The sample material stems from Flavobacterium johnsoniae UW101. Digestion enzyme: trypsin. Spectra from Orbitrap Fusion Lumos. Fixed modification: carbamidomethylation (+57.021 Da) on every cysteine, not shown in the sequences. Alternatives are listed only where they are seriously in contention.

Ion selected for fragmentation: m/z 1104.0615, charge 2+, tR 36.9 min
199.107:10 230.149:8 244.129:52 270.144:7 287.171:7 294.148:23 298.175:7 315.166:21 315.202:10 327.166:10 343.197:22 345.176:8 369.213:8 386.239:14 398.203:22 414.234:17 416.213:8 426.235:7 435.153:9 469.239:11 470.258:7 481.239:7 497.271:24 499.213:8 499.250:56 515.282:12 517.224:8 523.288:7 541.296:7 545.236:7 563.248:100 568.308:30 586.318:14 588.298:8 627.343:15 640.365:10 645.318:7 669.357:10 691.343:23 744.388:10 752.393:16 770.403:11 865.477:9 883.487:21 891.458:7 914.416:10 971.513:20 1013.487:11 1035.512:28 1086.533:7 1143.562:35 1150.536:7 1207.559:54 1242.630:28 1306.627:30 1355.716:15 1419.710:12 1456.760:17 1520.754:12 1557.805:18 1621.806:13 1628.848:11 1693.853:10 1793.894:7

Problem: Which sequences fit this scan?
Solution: SGVVATATTLVGDGSSLKPGDM[Oxidation]K [99%]

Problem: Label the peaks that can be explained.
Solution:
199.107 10 ?
230.149 8 y2-CH4SO
244.129 52 b3
270.144 7 ?
287.171 7 ?
294.148 23 y2
298.175 7 ?
315.166 21 ?
315.202 10 a4
327.166 10 ?
343.197 22 b4
345.176 8 y3-CH4SO
369.213 8 ?
386.239 14 a5
398.203 22 int(KPGD)
414.234 17 b5
416.213 8 ?
426.235 7 ?
435.153 9 ?
469.239 11 ?
470.258 7 ?
481.239 7 ?
497.271 24 b6-H2O
499.213 8 ?
499.250 56 y5-CH4SO
515.282 12 b6
517.224 8 ?
523.288 7 ?
541.296 7 ?
545.236 7 y5-H2O
563.248 100 y5
568.308 30 b7-H2O
586.318 14 b7
588.298 8 ?
627.343 15 y6-CH4SO
640.365 10 ?
645.318 7 ?
669.357 10 b8-H2O
691.343 23 y6
744.388 10 ?
752.393 16 ?
770.403 11 b9-H2O
865.477 9 ?
883.487 21 b10-H2O
891.458 7 y8
914.416 10 ?
971.513 20 y10-CH4SO
1013.487 11 ?
1035.512 28 y10
1086.533 7 y11-CH4SO
1143.562 35 y12-CH4SO
1150.536 7 y11
1207.559 54 y12
1242.630 28 y13-CH4SO
1306.627 30 y13
1355.716 15 y14-CH4SO
1419.710 12 y14
1456.760 17 y15-CH4SO
1520.754 12 y15
1557.805 18 y16-CH4SO
1621.806 13 y16
1628.848 11 y17-CH4SO
1693.853 10 ?
1793.894 7 y18

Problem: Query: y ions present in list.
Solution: y2, y5, y6, y8, y10, y11, y12, y13, y14, y15, y16 and y18.